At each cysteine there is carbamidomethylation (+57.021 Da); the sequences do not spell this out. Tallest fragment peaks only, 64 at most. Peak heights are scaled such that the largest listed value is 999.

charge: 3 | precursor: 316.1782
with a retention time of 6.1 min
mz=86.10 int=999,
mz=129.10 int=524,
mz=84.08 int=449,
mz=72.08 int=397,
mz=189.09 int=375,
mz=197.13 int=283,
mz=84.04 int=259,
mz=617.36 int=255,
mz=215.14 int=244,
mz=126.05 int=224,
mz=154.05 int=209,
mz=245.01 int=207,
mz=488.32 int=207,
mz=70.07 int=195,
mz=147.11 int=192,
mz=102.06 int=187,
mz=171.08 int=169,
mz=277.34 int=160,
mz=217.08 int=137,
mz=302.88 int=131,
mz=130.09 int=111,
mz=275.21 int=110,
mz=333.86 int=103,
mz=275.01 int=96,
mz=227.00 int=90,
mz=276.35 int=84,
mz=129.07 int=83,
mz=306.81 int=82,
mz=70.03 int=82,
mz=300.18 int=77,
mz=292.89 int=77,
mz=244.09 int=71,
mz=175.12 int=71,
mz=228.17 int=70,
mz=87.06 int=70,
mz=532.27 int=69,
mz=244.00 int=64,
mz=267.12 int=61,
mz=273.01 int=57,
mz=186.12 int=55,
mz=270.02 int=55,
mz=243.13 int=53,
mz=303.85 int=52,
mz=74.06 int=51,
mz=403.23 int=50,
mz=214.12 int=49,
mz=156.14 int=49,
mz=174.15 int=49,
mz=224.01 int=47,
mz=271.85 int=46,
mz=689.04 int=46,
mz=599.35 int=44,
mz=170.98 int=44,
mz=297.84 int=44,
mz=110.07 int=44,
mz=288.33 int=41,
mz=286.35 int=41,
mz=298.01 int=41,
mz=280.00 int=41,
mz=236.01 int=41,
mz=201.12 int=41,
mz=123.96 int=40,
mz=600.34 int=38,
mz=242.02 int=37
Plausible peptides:
- SEIENVKK (0.95)
Modified residues: none; Chemical formula: C40H71N11O15; Theoretical neutral mass: 945.5131 Da; Precursor mass error: -0.4 ppm; Bond coverage: 5 of 7; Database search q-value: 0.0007; Measured neutral mass: 945.513 Da; Order not fixed by the main ion series: S1-E2, N5-V6
Peaks accounted for: 72.08 [V immonium], 74.06 [y1++], 84.04 [E-H2O immonium], 84.08 [K-NH3 immonium], 86.10 [L/I immonium], 87.06 [N immonium], 102.06 [E immonium], 129.10 [y1-H2O+], 130.09 [y1-NH3+], 147.11 [y1+], 189.09 [a2+], 217.08 [b2+], 275.21 [y2+], 300.18 [y5-H2O++], 488.32 [y4+], 599.35 [y5-H2O+], 617.36 [y5+]

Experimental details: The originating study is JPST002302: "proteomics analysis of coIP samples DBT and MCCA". Species of origin: Mus musculus. Sample conditions: genotype: wild type; treatment: IgG control pull-down. Enzymatic digestion was performed using trypsin. Mass spectrometer Q Exactive, fragmentation HCD.